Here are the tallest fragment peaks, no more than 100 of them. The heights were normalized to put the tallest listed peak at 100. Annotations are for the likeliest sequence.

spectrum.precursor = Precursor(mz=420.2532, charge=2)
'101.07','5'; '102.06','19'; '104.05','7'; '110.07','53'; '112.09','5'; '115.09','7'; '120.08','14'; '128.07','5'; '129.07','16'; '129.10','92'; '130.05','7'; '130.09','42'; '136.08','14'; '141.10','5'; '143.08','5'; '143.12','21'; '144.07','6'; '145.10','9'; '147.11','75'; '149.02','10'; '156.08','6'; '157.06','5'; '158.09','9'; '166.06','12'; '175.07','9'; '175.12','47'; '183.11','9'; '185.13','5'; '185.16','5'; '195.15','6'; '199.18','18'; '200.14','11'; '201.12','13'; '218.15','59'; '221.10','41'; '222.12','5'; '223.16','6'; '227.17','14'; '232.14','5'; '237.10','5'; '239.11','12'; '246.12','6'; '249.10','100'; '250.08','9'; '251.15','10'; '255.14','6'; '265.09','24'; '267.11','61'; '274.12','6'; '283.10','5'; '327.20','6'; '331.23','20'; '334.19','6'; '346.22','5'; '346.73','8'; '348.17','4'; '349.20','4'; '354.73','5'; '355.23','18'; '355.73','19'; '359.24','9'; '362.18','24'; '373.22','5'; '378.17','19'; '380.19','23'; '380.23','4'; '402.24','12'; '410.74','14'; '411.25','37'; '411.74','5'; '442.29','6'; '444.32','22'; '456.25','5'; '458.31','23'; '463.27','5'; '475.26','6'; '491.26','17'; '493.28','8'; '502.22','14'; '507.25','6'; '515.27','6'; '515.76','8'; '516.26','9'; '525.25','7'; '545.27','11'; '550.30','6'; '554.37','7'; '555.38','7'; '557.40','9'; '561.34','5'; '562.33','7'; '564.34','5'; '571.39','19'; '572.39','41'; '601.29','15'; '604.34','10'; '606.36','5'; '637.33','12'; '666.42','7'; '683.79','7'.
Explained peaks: 102.06: a1, 110.07: imm H, 129.10: y1-H2O, 130.09: y1-NH3, 147.11: y1, 200.14: y2-H2O, 201.12: y2-NH3, 218.15: y2, 265.09: b2-H2O, 283.10: b2, 331.23: y3, 355.73: y6²⁺, 378.17: b3-H2O, 411.25: prec-H2O²⁺, 411.74: prec-NH3²⁺, 444.32: y4, 491.26: b4-H2O, 557.40: y5, 604.34: b5-H2O
Assignment: EH[+15.9949]ILLAK
Estimated confidence: 75%
Observed mass: 838.492 Da

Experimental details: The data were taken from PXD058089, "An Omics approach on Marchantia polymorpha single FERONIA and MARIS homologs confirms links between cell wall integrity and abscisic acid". The sample was sourced from Marchantia polymorpha. Sample details: run type: fraction series; material: thallus with rhizoids; pooled conditions: Tak-1, Tak-2, Mpfer-1, Mpmri-1; extract: strong cation exchange fractionation; fraction: SCX fraction 8. The proteins underwent trypsin digestion. Instrument: Q Exactive Plus (fragmentation by HCD).